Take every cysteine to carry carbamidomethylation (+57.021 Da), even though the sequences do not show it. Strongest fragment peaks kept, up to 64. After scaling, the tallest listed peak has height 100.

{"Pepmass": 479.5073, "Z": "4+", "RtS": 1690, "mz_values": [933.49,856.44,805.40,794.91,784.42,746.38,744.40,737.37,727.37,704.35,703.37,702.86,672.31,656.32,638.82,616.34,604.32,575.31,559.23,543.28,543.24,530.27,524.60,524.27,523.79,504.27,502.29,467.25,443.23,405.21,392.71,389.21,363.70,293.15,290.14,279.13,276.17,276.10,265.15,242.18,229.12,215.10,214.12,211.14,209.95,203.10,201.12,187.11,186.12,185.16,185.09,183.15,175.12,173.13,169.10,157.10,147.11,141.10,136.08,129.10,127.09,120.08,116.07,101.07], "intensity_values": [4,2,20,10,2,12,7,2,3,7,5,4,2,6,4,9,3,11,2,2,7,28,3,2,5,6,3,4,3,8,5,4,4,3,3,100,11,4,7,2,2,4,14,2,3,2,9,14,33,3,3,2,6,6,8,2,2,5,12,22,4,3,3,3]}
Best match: NVIPSKDDIKTEAVETR
Confidence: 99%
Other contenders: nothing close
PTMs: none; Elemental formula: C81H139N23O30; Calculated monoisotopic mass: 1914.0058 Da; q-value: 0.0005; Measured neutral mass: 1914.000 Da
Peaks accounted for:
- y1, 175.12
- y2, 276.17
- y3, 405.21
- y4, 504.27
- y5, 575.31
- y6, 704.35
- y7, 805.40
- y8, 933.49
- y8 2+, 467.25
- y9 2+, 523.79
- y11 2+, 638.82
- y12 2+, 702.86
- y13 2+, 746.38
- y14 2+, 794.91
- y14 3+, 530.27
- b2, 214.12
- b7-NH3, 737.37
- a2, 186.12
- int PSKDD, 543.24
- int PSKDDI, 656.32
- y12 2+ 13C, 703.37

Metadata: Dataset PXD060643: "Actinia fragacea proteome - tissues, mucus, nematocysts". The sample originates from Actinia fragacea. The sample: extract: SDT buffer protein extract, trypsin digest. The protein sample was treated with trypsin for digestion. The peptide ions were fragmented by HCD; the mass spectrometer was Q Exactive HF.